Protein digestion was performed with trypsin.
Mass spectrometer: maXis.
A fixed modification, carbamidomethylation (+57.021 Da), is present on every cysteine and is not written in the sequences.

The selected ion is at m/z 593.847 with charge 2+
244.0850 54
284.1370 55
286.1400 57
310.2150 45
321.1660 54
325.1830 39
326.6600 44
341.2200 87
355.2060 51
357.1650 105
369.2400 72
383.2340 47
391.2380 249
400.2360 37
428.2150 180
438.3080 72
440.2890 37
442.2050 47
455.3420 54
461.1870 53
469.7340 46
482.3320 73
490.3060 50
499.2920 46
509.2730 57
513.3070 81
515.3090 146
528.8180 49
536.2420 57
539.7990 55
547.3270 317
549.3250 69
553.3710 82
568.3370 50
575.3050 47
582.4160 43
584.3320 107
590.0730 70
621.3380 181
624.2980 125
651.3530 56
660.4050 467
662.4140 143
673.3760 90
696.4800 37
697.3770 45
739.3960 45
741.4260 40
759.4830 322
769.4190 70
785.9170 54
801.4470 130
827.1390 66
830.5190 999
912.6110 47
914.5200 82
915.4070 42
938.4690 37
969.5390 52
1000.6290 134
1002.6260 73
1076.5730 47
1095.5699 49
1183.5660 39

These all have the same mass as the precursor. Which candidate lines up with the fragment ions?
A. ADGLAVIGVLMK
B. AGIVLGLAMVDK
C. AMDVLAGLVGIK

A: ADGLAVIGVLMK. The number of matched b and y ions is 8 for A, 1 for B and 0 for C.

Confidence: confident
Identified fragments:
286.14 → int(DGL)
341.22 → int(GLAV)
391.24 → y3
428.22 → b5
490.31 → y4
509.27 → b6-H2O
547.33 → y5
549.33 → y11-H2O++
660.41 → y6
759.48 → y7
830.52 → y8
1000.63 → y10